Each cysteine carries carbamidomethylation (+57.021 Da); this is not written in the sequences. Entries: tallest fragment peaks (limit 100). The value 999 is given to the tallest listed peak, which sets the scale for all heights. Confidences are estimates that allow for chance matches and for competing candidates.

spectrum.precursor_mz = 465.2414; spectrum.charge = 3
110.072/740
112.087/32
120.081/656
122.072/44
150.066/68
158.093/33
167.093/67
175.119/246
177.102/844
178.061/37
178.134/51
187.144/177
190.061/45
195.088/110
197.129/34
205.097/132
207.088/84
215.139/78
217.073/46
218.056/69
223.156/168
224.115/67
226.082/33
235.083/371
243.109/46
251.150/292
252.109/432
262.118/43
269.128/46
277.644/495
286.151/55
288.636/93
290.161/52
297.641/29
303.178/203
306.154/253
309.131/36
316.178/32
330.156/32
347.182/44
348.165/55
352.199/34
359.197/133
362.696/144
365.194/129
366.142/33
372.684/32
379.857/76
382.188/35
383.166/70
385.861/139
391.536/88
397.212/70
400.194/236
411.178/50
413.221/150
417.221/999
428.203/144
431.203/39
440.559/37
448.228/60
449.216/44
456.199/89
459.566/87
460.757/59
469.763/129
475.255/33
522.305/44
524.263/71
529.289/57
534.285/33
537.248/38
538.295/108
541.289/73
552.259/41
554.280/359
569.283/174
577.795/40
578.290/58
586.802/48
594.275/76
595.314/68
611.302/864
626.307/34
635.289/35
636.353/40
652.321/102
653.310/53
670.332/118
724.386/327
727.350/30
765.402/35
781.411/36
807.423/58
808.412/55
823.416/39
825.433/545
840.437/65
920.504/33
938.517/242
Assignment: GFNHLTLGHNQR
Certainty: confident, 99%
Close rivals: n/a
Modified residues: none; Calculated monoisotopic mass: 1392.7011 Da; Precursor error: +0.9 ppm; Backbone bonds with an ion: 10 of 11; Protein match: Ribonuclease 3 (DROSHA, Q9NRR4); Taxon: Homo sapiens; Observed mass: 1392.702 Da
Identified fragments: 110.07 imm H, 112.09 imm R-NH3, 120.08 imm F, 158.09 y1-NH3, 167.09 int. GH-CO, 175.12 y1, 177.10 a2, 187.14 int. LT-CO, 195.09 int. GH, 197.13 int. LT-H2O, 205.10 b2, 215.14 int. LT, 223.16 int. HL-CO, 224.12 int. NH-CO, 243.11 int. NQ, 251.15 int. HL, 252.11 int. NH, 262.12 int. FN, 269.13 y4-NH3++, 277.64 y4++, 286.15 y2-NH3, 297.64 y5-NH3++, 303.18 y2, 306.15 y5++, 309.13 int. GHN, 352.20 int. HLT, 359.20 y9+++, 362.70 y6++, 365.19 int. NHL, 397.21 y10+++, 400.19 y3-NH3, 413.22 y7++, 417.22 y3, 428.20 a4, 456.20 b4, 459.57 p-NH3+++, 460.76 y8-H2O++, 469.76 y8++, 529.29 y9-H2O++, 537.25 y4-NH3, 538.30 y9++, 541.29 a5, 552.26 b5-NH3, 554.28 y4, 569.28 b5, 586.80 y10-NH3++, 594.28 y5-NH3, 595.31 y10++, 611.30 y5, 652.32 b6-H2O, 653.31 b6-NH3, 670.33 b6, 724.39 y6, 765.40 b7-H2O, 807.42 y7-H2O, 808.41 y7-NH3, 823.42 b8-NH3, 825.43 y7, 840.44 b8, 920.50 y8-H2O, 938.52 y8

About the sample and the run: The sample was obtained from Homo sapiens. Precursors were fragmented using HCD.